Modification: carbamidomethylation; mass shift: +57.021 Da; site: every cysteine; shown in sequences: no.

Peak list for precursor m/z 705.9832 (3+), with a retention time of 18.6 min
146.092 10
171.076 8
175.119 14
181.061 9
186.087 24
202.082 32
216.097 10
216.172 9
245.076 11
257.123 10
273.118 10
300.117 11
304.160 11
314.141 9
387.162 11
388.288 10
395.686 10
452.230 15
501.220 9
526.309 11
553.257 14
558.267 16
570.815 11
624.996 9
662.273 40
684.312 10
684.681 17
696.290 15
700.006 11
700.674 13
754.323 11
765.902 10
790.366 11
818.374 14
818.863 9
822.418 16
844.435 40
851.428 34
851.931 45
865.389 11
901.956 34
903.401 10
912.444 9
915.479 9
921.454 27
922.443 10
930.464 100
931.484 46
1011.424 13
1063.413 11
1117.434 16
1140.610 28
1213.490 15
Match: STEYKATDDSDIKDNEER
Conf.: very likely
Precursor error: +1.8 ppm
Bonds covered: 8 of 17
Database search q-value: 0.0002
Residues the ladder does not order: S1-Y4, A6-D9, S10-D11, D14-E16
Peak identities:
| m/z | ion |
|---|---|
| 175.119 | y(1) +R |
| 304.160 | y(2) +E |
| 662.273 | y(5) +DNE |
| 790.366 | y(6) +K |
| 395.686 | y(6)^2+ |
| 452.230 | y(7)^2+ +I |
| 553.257 | y(9)^2+ +SD |
| 754.323 | y(13)^2+ |
| 818.374 | y(14)^2+ +K |
| 1011.424 | b(9) |
| 1213.490 | b(11) +SD |
| 171.076 | b(2)-H2O |
| 300.117 | b(3)-H2O |
Further peaks fit a co-eluting peptide: AGQGTGNTSTTPKAPDEDKIK (3+, m/z 706.02): b(3) 257.123, y(3) 388.288, y(7) 844.435, y(8) 915.479

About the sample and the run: The sample material stems from Nasonia vitripennis. The proteins had been digested by trypsin. The spectra were recorded on Q Exactive HF.